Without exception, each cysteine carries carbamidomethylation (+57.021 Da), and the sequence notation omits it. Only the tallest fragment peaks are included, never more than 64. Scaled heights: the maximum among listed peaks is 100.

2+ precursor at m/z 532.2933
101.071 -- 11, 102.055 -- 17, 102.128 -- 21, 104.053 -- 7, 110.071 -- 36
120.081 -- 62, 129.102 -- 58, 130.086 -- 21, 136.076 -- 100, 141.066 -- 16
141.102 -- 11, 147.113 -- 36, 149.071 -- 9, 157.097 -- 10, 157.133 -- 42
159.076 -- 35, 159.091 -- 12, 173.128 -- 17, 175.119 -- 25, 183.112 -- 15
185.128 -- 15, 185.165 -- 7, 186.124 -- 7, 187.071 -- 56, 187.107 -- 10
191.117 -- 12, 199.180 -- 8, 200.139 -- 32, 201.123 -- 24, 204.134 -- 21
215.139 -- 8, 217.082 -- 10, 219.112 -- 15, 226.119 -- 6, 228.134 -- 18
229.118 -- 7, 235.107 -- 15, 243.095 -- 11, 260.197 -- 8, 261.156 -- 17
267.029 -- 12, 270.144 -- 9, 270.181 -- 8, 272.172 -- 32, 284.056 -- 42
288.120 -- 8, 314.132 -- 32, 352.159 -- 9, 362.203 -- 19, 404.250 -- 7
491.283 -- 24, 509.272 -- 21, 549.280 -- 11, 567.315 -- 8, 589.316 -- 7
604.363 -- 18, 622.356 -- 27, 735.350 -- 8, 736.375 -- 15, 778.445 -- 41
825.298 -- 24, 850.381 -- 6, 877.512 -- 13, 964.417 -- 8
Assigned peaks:
F immonium 120.081
y1-H2O 129.102
b2 187.071
y7 778.445
y1 147.113
a2 159.076
y5 622.356
y1-NH3 130.086
y4 509.272
y3 362.203
E immonium 102.055
y2 261.156
y8 877.512
internal GVL 270.181
Likeliest peptide: GEVGVLFTNK (confidence 99%)
Modifications: none
Elemental formula: C48H78N12O15
Calculated mass: 1062.5710 Da
Protein: Ribosome assembly factor mrt4 (mrto4, Q568C9)
Taxon: Danio rerio

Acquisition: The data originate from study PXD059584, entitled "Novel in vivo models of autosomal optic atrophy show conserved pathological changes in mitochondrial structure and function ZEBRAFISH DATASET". Organism of origin: Danio rerio. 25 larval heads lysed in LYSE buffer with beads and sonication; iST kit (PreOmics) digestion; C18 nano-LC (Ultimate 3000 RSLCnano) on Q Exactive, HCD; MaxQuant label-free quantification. Recorded for this sample: material: larval heads. The peptides result from digestion with trypsin. Recorded on Q Exactive. Fragment peaks have been charge-reduced to 1+ wherever their charge could be determined.